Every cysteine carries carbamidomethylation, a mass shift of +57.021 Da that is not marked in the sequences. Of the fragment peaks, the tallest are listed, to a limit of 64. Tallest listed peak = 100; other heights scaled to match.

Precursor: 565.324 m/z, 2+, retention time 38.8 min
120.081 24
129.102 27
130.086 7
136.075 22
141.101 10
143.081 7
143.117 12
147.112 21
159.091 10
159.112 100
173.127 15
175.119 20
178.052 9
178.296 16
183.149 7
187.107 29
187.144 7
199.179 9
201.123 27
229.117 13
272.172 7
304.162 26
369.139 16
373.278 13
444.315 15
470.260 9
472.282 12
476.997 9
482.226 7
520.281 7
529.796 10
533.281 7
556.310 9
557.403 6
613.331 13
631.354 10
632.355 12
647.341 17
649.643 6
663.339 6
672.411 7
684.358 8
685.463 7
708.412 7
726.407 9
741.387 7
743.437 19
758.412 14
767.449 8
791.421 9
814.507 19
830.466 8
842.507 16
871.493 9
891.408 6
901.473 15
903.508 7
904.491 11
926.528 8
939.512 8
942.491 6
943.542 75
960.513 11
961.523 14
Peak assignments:
- y1, 147.112
- y3, 373.278
- y4, 444.315
- y5, 557.403
- y6, 685.463
- y7, 814.507
- y8, 943.542
- y8²⁺, 472.282
- b2, 187.107
- y1-H2O, 129.102
- y1-NH3, 130.086
- y8-NH3, 926.528
- a2, 159.112
Call: SVEEQLALIK (prob. 99%)
Modifications: none
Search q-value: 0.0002
Order not shown by the fragments: S1-V2

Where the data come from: Protease used: trypsin. Instrument used: LTQ Orbitrap Elite. Fragmentation used: HCD.